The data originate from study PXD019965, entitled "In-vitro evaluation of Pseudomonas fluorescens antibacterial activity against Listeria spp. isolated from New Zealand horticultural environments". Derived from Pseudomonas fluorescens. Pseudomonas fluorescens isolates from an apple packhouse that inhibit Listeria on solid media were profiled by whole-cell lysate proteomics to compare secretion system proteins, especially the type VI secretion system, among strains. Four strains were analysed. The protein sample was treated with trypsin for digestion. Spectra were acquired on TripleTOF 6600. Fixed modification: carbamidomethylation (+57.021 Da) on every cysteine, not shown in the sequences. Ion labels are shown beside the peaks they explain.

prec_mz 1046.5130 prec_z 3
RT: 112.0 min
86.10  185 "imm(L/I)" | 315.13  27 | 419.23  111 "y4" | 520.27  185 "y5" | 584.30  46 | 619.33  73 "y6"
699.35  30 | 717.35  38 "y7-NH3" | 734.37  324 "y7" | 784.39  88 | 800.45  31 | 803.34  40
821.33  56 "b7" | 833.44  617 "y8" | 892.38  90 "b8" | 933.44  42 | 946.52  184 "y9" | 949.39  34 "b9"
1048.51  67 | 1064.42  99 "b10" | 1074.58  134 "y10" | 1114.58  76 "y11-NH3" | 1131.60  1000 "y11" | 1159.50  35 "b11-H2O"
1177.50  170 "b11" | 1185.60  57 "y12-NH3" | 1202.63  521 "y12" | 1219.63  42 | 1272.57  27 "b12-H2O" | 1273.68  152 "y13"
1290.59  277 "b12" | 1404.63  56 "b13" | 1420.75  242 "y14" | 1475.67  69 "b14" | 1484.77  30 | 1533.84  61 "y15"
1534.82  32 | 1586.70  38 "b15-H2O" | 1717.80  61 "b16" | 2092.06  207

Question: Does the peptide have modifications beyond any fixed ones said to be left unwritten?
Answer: No modifications to list.

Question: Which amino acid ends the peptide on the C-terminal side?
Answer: Lysine, written K.

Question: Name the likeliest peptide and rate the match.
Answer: {"LEDGDYQAGDLINAEIFAAGQLVDVTGQSK": 0.99}

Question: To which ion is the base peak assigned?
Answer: m/z 1131.60 corresponds to y11, i.e. the last 11 residues (GQLVDVTGQSK), charge 1+.

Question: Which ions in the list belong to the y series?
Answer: y4, y5, y6, y7, y8, y9, y10, y11, y12, y13, y14 and y15.

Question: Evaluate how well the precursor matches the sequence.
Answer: The m/z should be 1046.5140 in theory, so the error is -0.9 ppm.

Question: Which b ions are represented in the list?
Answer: b7, b8, b9, b10, b11, b12, b13, b14 and b16.